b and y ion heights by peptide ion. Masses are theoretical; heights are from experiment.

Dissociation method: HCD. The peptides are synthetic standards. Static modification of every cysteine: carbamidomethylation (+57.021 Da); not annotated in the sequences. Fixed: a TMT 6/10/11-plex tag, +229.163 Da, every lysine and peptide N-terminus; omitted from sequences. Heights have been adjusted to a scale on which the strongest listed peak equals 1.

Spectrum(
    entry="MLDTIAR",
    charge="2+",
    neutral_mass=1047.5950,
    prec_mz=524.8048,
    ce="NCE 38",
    msms=[(175.12, 0.96, "y1+"), (246.16, 0.08, "y2+"), (359.24, 0.04, "y3+"), (361.21, 0.26, "b1+"), (460.29, 1.00, "y4+"), (474.29, 0.14, "b2+"), (575.31, 0.09, "y5+"), (589.32, 0.90, "b3+"), (688.40, 0.16, "y6+"), (690.37, 0.72, "b4+"), (803.45, 0.25, "b5+"), (874.49, 0.18, "b6+")]
)

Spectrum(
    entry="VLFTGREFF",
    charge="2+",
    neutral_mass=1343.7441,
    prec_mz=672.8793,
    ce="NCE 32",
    msms=[(166.09, 0.20, "y1+"), (313.15, 0.22, "y2+"), (329.24, 1.00, "b1+"), (442.32, 0.55, "b2+"), (452.28, 0.43, "b6++"), (516.81, 0.38, "b7++"), (589.39, 0.30, "b3+"), (590.34, 0.29, "b8++"), (655.32, 0.09, "y5+"), (690.44, 0.20, "b4+"), (747.46, 0.10, "b5+"), (756.37, 0.12, "y6+"), (903.44, 0.36, "y7+"), (1016.52, 0.76, "y8+")]
)

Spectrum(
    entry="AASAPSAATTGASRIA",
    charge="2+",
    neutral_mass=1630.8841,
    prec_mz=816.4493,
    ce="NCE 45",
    msms=[(203.14, 0.07, "y2+"), (301.21, 1.00, "b1+"), (359.24, 0.08, "y3+"), (372.24, 0.82, "b2+"), (446.27, 0.06, "y4+"), (459.28, 1.00, "b3+"), (517.31, 0.03, "y5+"), (530.31, 0.67, "b4+"), (574.33, 0.13, "y6+"), (627.37, 0.03, "b5+"), (675.38, 0.07, "y7+"), (714.40, 0.19, "b6+"), (715.38, 0.05, "b14++"), (776.43, 0.05, "y8+"), (785.44, 0.17, "b7+"), (847.46, 0.05, "y9+"), (856.47, 0.11, "b8+"), (918.50, 0.05, "y10+"), (957.52, 0.03, "b9+"), (1005.53, 0.03, "y11+"), (1058.57, 0.05, "b10+"), (1102.59, 0.16, "y12+"), (1173.62, 0.04, "y13+"), (1260.65, 0.07, "y14+"), (1273.66, 0.01, "b13+"), (1331.69, 0.06, "y15+")]
)

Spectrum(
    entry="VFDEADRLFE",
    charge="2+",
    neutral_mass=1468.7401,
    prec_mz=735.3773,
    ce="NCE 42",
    msms=[(148.06, 0.10, "y1+"), (295.13, 0.19, "y2+"), (329.24, 0.49, "b1+"), (476.31, 0.23, "b2+"), (531.77, 0.31, "b7++"), (564.31, 0.77, "y4+"), (588.32, 0.05, "b8++"), (591.33, 1.00, "b3+"), (661.85, 0.04, "b9++"), (679.34, 0.09, "y5+"), (720.38, 0.77, "b4+"), (750.38, 0.53, "y6+"), (791.41, 0.30, "b5+"), (879.42, 0.86, "y7+"), (906.44, 0.65, "b6+"), (994.45, 0.20, "y8+"), (1141.52, 0.40, "y9+")]
)

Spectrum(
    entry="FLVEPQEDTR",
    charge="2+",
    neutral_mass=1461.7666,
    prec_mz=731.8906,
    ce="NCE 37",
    msms=[(175.12, 0.14, "y1+"), (276.17, 1.00, "y2+"), (373.18, 0.01, "y6++"), (377.24, 0.31, "b1+"), (391.19, 0.05, "y3+"), (490.32, 0.34, "b2+"), (520.24, 0.01, "y4+"), (589.39, 0.28, "b3+"), (718.43, 0.43, "b4+"), (745.35, 0.33, "y6+"), (815.49, 0.01, "b5+"), (874.39, 0.06, "y7+"), (943.55, 0.03, "b6+"), (973.46, 0.09, "y8+"), (1072.59, 0.02, "b7+"), (1086.54, 0.12, "y9+"), (1187.61, 0.08, "b8+")]
)

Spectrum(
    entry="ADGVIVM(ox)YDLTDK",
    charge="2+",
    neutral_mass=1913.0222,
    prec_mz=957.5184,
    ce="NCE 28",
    msms=[(301.21, 0.17, "b1+"), (376.28, 1.00, "y1+"), (416.23, 0.71, "b2+"), (473.26, 0.11, "b3+"), (491.30, 0.16, "y2+"), (572.32, 0.46, "b4+"), (592.35, 0.16, "y3+"), (685.41, 0.45, "b5+"), (705.43, 0.39, "y4+"), (784.48, 0.35, "b6+"), (820.46, 0.09, "y5+"), (931.51, 0.09, "b7+"), (983.52, 0.12, "y6+"), (1094.58, 0.04, "b8+"), (1130.56, 0.08, "y7+"), (1209.60, 0.08, "b9+"), (1229.63, 0.08, "y8+"), (1322.69, 0.02, "b10+"), (1342.71, 0.04, "y9+"), (1498.80, 0.05, "y11+"), (1538.76, 0.05, "b12+")]
)

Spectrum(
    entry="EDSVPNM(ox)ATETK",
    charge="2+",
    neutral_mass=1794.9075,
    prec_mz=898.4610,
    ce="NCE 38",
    msms=[(359.21, 0.24, "b1+"), (376.28, 0.38, "y1+"), (474.24, 0.88, "b2+"), (477.32, 0.43, "y2+"), (561.27, 1.00, "b3+"), (568.79, 0.02, "y8++"), (606.37, 0.20, "y3+"), (660.34, 0.78, "b4+"), (707.41, 0.17, "y4+"), (757.39, 0.03, "b5+"), (778.45, 0.14, "y5+"), (871.44, 0.06, "b6+"), (925.49, 0.01, "y6+"), (1136.58, 0.07, "y8+")]
)

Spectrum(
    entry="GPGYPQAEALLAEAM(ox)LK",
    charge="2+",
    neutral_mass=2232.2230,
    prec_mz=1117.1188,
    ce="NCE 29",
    msms=[(287.19, 0.18, "b1+"), (376.28, 0.55, "y1+"), (384.24, 0.03, "b2+"), (441.27, 0.13, "b3+"), (489.36, 0.20, "y2+"), (604.33, 1.00, "b4+"), (636.40, 0.04, "y3+"), (707.43, 0.15, "y4+"), (815.46, 0.05, "y13++"), (829.44, 0.18, "b6+"), (836.47, 0.13, "y5+"), (900.48, 0.15, "b7+"), (907.51, 0.14, "y6+"), (974.03, 0.18, "y16++"), (1020.60, 0.15, "y7+"), (1029.52, 0.23, "b8+"), (1100.56, 0.17, "b9+"), (1133.68, 0.09, "y8+"), (1204.72, 0.10, "y9+"), (1213.64, 0.22, "b10+"), (1326.73, 0.24, "b11+"), (1333.76, 0.08, "y10+"), (1397.76, 0.18, "b12+"), (1404.80, 0.06, "y11+"), (1526.81, 0.15, "b13+"), (1532.86, 0.06, "y12+"), (1597.84, 0.12, "b14+"), (1629.91, 0.43, "y13+"), (1744.88, 0.05, "b15+"), (1857.96, 0.07, "b16+"), (1947.05, 0.04, "y16+")]
)

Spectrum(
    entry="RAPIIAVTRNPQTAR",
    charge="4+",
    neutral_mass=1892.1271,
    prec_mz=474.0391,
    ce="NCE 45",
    msms=[(175.12, 0.96, "y1+"), (193.64, 0.78, "b1++"), (229.16, 0.08, "b2++"), (246.16, 0.17, "y2+"), (277.68, 0.20, "b3++"), (286.66, 0.10, "y5++"), (334.23, 0.33, "b4++"), (347.20, 0.28, "y3+"), (386.27, 0.13, "b1+"), (390.77, 0.54, "b5++"), (403.27, 0.12, "b9+++"), (421.73, 0.04, "y7++"), (426.29, 1.00, "b6++"), (441.28, 0.40, "b10+++"), (457.31, 0.05, "b2+"), (472.26, 0.13, "y8++"), (473.63, 0.02, "b11+++"), (475.26, 0.22, "y4+"), (475.82, 0.34, "b7++"), (516.32, 0.06, "b12+++"), (521.79, 0.18, "y9++"), (526.34, 0.10, "b8++"), (550.00, 0.02, "b13+++"), (557.31, 0.54, "y10++"), (572.32, 0.66, "y5+"), (604.40, 0.03, "b9++"), (613.85, 0.29, "y11++"), (661.42, 0.03, "b10++"), (667.45, 0.14, "b4+"), (670.39, 0.03, "y12++"), (686.36, 0.26, "y6+"), (709.94, 0.02, "b11++"), (718.92, 0.08, "y13++"), (754.44, 0.04, "y14++"), (780.53, 0.08, "b5+"), (851.57, 0.13, "b6+"), (950.63, 0.03, "b7+"), (1051.68, 0.01, "b8+")]
)

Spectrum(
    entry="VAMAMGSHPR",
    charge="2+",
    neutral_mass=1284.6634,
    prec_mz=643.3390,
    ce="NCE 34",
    msms=[(175.12, 1.00, "y1+"), (272.17, 0.40, "y2+"), (329.24, 0.84, "b1+"), (400.28, 0.56, "b2+"), (507.76, 0.22, "b8++"), (531.32, 0.43, "b3+"), (602.35, 0.21, "b4+"), (684.32, 0.27, "y6+"), (733.39, 0.28, "b5+"), (755.36, 0.24, "y7+"), (790.42, 0.31, "b6+"), (877.45, 0.57, "b7+"), (886.40, 0.34, "y8+"), (957.44, 0.83, "y9+"), (1014.51, 0.50, "b8+"), (1111.56, 0.26, "b9+")]
)